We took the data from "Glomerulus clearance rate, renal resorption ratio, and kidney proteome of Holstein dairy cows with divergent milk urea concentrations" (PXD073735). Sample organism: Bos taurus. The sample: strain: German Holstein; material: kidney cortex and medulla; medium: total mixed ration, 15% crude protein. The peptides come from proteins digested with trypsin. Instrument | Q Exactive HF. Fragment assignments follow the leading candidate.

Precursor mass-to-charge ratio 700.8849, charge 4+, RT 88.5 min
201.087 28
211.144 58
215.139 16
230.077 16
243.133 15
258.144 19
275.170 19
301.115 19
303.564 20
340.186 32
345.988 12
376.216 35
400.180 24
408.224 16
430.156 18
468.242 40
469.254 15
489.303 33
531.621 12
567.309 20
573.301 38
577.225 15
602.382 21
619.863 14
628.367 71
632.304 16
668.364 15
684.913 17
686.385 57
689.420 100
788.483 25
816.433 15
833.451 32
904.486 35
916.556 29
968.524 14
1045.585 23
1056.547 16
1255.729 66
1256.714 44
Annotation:
- 275.170: y2
- 376.216: y3
- 489.303: y4
- 602.382: y5
- 689.420: y6
- 788.483: y7
- 916.556: y8
- 1045.585: y9
- 1255.729: y11
- 628.367: y11²⁺
- 684.913: y12²⁺
- 573.301: b5
- 686.385: b6
- 833.451: b7
- 904.486: b8
- 258.144: y2-NH3
- 619.863: y11-NH3²⁺
- 408.224: b4-H2O
- 668.364: b6-H2O
- 816.433: b7-NH3
- 201.087: int(AE)
- 211.144: int(IP)
- 215.139: int(TL)
- 230.077: int(ND)
- 243.133: int(LE)
- 301.115: int(NDA)
- 340.186: int(PLE)
- 400.180: int(NDAV)
- 430.156: int(AEND)
- 468.242: int(PLEQ)
- 567.309: int(PLEQV)
Candidates:
  NPTLFIFAENDAVIPLEQVSLLTQK (very strong)
Mods: none
Precursor mass error: +1.7 ppm
Matched intensity: 86%
Bonds covered: 14 of 24
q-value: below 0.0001
Protein: Carboxymethylenebutenolidase homolog (CMBL, A0AAA9S4I6)
Protein positions: 190-214
Observed mass: 2799.510 Da
Residues whose order the peaks leave open: N1-F5, E9-V13, P15-L16, Q24-K25